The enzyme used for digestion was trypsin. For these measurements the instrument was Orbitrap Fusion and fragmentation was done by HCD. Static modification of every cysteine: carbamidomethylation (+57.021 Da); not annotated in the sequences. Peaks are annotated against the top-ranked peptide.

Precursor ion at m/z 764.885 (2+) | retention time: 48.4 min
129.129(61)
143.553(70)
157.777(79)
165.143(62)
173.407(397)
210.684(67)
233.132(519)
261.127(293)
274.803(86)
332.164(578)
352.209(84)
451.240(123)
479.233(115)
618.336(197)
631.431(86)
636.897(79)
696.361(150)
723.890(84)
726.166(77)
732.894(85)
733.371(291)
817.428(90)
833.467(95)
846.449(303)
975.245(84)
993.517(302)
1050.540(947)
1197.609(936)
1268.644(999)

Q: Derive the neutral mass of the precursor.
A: 1527.755 Da, obtained as 2 × (m/z − 1.00728).

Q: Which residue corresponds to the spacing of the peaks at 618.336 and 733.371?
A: Peak-to-peak difference 115.035; matches aspartate (D), residue mass 115.027.

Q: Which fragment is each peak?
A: 618.34 y5, 733.37 y6 +D, 846.45 y7 +L, 993.52 y8 +F, 1050.54 y9 +G, 1197.61 y10 +F, 1268.64 y11 +A, 261.13 b2 +M(+15.99)I, 332.16 b3 +A, 479.23 b4 +F, 233.13 a2, 451.24 a4

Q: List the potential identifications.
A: M(+15.99)IAFGFLDSWLGR (99%)